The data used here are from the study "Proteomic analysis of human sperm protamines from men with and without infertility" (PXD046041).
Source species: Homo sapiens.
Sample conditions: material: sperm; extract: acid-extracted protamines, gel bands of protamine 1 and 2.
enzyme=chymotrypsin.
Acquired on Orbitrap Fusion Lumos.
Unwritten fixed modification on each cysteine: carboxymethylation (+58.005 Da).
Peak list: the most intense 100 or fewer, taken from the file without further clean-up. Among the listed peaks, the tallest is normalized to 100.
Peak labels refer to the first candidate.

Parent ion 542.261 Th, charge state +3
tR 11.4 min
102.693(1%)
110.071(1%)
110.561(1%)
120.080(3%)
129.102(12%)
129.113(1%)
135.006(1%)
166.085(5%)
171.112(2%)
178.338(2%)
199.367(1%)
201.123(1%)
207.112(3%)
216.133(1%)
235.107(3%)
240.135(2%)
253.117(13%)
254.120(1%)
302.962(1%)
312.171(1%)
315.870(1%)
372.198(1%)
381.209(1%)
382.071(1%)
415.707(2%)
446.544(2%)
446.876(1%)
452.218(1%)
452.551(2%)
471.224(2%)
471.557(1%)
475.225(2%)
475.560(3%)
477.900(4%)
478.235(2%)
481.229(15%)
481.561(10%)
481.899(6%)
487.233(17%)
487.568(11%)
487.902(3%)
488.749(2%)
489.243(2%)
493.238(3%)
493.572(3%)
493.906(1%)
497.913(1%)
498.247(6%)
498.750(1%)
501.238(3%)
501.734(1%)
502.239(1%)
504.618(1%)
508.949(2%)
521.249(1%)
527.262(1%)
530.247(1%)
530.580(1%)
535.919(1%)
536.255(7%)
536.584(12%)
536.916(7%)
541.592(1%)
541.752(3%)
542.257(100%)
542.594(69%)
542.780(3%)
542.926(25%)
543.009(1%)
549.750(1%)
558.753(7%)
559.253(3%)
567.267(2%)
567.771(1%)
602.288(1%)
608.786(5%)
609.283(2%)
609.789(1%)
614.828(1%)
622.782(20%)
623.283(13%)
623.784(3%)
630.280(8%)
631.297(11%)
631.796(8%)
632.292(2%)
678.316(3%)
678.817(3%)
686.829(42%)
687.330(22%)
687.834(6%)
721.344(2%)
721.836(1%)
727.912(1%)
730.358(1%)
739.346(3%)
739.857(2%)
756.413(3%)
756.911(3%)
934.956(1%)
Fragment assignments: [(166.085, "y1"), (253.117, "y2"), (381.209, "y3"), (498.247, "y9 2+"), (372.198, "b4"), (501.238, "b5"), (630.280, "b6"), (530.247, "b10 2+"), (558.753, "b11 2+"), (622.782, "b12 2+"), (686.829, "b13 2+"), (235.107, "y2-H2O"), (489.243, "y9-H2O 2+"), (549.750, "b11-H2O 2+"), (678.316, "b13-NH3 2+"), (721.344, "b14-H2O 2+"), (721.836, "b14-NH3 2+"), (129.113, "a1"), (602.288, "a6"), (536.255, "precursor-H2O 3+"), (536.584, "precursor-NH3 3+"), (542.257, "precursor 3+"), (216.133, "int(KS)"), (120.080, "immonium F"), (254.120, "y2 iso1"), (498.750, "y9 2+ iso1"), (502.239, "b5 iso1"), (536.916, "precursor-NH3 3+ iso1"), (542.594, "precursor 3+ iso1"), (542.926, "precursor 3+ iso2"), (559.253, "b11 2+ iso1"), (623.283, "b12 2+ iso1"), (623.784, "b12 2+ iso2"), (678.817, "b13-NH3 2+ iso1"), (687.330, "b13 2+ iso1"), (687.834, "b13 2+ iso2")]
Candidate: RGTGEESREGGQKSF (high, 99%)
Modifications: none
Molecular formula: C65H105N23O26
Monoisotopic mass: 1623.7601 Da
Cleavages seen: 8 of 14
Peptide ends: one end was not made by the enzyme
Order not fixed by the main ion series: R1-G4, S7-G10